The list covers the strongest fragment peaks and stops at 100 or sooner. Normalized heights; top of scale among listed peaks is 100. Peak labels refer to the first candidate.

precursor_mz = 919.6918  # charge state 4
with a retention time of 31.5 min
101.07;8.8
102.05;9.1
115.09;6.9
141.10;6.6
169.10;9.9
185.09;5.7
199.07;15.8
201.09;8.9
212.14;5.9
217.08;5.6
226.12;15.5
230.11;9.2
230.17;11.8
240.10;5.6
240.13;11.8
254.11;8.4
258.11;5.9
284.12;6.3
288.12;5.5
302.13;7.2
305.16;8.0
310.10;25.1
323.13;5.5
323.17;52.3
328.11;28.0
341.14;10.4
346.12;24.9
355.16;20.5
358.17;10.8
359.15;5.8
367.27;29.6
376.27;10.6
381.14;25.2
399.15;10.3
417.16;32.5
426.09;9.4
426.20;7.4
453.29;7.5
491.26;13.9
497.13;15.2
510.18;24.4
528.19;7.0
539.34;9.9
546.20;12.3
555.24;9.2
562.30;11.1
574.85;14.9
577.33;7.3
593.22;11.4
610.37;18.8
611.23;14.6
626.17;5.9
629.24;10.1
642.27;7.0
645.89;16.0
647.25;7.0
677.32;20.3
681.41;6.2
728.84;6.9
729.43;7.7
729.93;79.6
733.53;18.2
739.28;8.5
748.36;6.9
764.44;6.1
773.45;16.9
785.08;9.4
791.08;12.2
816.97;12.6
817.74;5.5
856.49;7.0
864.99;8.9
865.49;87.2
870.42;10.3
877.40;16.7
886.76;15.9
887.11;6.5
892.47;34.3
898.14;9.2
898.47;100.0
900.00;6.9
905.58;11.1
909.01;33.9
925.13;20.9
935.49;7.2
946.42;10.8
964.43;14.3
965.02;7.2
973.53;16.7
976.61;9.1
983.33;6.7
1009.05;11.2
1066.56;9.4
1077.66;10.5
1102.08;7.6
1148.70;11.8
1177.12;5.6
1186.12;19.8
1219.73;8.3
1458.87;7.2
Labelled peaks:
376.27: y(1)
733.53: y(2)
367.27: y(2)²⁺
905.58: y(4)
453.29: y(4)²⁺
976.61: y(5)
1077.66: y(6)
539.34: y(6)²⁺
1148.70: y(7)
574.85: y(7)²⁺
1219.73: y(8)
610.37: y(8)²⁺
645.89: y(9)²⁺
681.41: y(10)²⁺
1458.87: y(11)
729.93: y(11)²⁺
773.45: y(12)²⁺
816.97: y(13)²⁺
865.49: y(14)²⁺
577.33: y(14)³⁺
909.01: y(15)²⁺
973.53: y(16)²⁺
1009.05: y(17)²⁺
1066.56: y(18)²⁺
1102.08: y(19)²⁺
1186.12: y(21)²⁺
791.08: y(21)³⁺
898.47: y(24)³⁺
217.08: b(2)
346.12: b(3)
417.16: b(4)
546.20: b(5)
983.33: b(8)
764.44: y(12)-H2O²⁺
856.49: y(14)-H2O²⁺
900.00: y(15)-H2O²⁺
965.02: y(16)-NH3²⁺
1177.12: y(21)-H2O²⁺
199.07: b(2)-H2O
328.11: b(3)-H2O
399.15: b(4)-H2O
528.19: b(5)-H2O
629.24: b(6)-H3PO4
102.05: a(1)
141.10: int PA-CO
169.10: int PA
185.09: int SP
201.09: int EA
226.12: int QP
230.11: int TAG
240.13: int PAA
258.11: int AAD
288.12: int SEA
323.17: int QPP
355.16: int PAAD
359.15: int SPSS
426.20: int PAADA
491.26: int PPQPA
555.24: int PAADAE
562.30: int PPQPAA
101.07: Q immonium
230.17: whole tag
Suggested sequence: [Acetyl]-SSEAET[Phospho]QQPPQPAADAESPSSPAAAATAGDK[TMT6plex]K[TMT6plex], medium or [Acetyl]-SS[Phospho]EAETQQPPQPAADAESPSSPAAAATAGDK[TMT6plex]K[TMT6plex], very low
The doubt is over which residue is modified.
Protein's organism: Danio rerio | Neutral mass: 3674.738 Da

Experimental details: Sample origin: Danio rerio. Recorded for this sample: material: liver; extract: IMAC phosphopeptide enrichment; tmt mix: wild type and elovl6 knockout livers. Peptides were produced with trypsin as the protease. Spectra from Q Exactive Plus, fragmentation method HCD.